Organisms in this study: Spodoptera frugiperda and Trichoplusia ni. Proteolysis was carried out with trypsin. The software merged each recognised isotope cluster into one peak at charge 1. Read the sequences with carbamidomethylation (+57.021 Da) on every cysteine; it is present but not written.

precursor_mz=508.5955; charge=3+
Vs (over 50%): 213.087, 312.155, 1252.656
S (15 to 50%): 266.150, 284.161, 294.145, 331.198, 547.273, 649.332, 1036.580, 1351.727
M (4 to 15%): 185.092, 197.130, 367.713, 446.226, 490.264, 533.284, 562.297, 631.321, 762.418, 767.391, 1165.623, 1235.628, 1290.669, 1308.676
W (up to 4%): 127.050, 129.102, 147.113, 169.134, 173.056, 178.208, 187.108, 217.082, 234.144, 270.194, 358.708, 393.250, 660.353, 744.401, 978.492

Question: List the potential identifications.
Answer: GDVSEIRPHPNFR
Certainty: confident

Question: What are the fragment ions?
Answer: 1252.656: y10, 1351.727: y11, 1036.580: y8, 1165.623: y9, 1235.628: y10-17, 767.391: y6, 533.284: y4, 173.056: b2

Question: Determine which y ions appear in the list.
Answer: y4, y6, y8, y9, y10 and y11.